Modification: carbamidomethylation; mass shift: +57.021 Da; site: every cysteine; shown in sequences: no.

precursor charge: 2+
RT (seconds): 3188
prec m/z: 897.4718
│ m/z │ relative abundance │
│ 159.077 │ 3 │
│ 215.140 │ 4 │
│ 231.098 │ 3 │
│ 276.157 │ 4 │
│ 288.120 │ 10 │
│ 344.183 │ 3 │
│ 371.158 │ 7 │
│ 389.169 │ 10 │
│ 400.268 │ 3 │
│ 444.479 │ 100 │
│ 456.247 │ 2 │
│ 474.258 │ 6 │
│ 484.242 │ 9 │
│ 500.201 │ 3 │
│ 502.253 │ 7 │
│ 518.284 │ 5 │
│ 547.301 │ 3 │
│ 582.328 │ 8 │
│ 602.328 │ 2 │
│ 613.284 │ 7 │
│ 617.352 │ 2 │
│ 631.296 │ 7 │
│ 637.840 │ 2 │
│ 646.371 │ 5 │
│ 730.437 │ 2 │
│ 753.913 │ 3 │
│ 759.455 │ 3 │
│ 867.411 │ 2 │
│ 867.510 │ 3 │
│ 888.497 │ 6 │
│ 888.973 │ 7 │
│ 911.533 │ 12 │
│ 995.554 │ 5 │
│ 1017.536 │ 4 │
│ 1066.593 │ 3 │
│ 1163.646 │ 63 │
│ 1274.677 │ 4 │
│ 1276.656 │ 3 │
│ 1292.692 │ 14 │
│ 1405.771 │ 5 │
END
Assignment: TGETLEPAGAHLVLEEK (99%)
PTMs: none
Calculated mass: 1792.9207 Da
Backbone bonds with an ion: 11 of 16
Protein: A-kinase anchor protein 12 (AKAP12, Q02952)
Residues: 1440-1456
Organism: Homo sapiens
Neutral mass: 1792.929 Da
Order not fixed by the main ion series: T1-G2, G9-H11, L14-E15, E16-K17
Matched peaks: b2 159.08, internal TL 215.14, internal ET 231.10, y2 276.16, b3 288.12, internal ETL 344.18, b4-H2O 371.16, b4 389.17, a5 474.26, b5-H2O 484.24, b5 502.25, y4 518.28, internal PAGAHL 547.30, y11²⁺ 582.33, b6-H2O 613.28, y5 617.35, b6 631.30, y12-H2O²⁺ 637.84, y6 730.44, y14²⁺ 753.91, y9 995.55, y10 1066.59, y11 1163.65, y12-H2O 1274.68, b13 1276.66, y12 1292.69, y13 1405.77

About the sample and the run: This one is from Homo sapiens. Fragmentation type: HCD.